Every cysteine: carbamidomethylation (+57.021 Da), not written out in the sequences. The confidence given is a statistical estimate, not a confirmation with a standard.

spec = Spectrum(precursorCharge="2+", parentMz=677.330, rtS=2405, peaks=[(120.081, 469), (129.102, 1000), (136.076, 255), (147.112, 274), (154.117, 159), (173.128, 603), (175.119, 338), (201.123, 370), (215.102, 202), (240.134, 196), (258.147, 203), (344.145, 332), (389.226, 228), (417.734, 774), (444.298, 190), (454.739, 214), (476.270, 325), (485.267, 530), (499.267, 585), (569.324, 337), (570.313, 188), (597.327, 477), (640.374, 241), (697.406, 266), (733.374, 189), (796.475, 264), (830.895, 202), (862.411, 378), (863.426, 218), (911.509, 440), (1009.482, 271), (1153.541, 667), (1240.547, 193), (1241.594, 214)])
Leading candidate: LSGSFEQESLEK
Assignment confidence: 0.99
Modifications: none
Elemental formula: C58H92N14O23
Bonds covered: 7 of 11
Residues whose order the peaks leave open: L1-S2, Q7-E8, S9-E11
Ion assignments: {"Imm-F": 120.081, "y1-H2O": 129.102, "y1": 147.112, "a2": 173.128, "b2": 201.123, "b3-H2O": 240.134, "b3": 258.147, "y4": 476.270, "y6": 733.374, "y7": 862.411, "y8": 1009.482, "y10": 1153.541}

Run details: Proteins were proteolysed with trypsin. Mass spectrometer used: Q Exactive HF.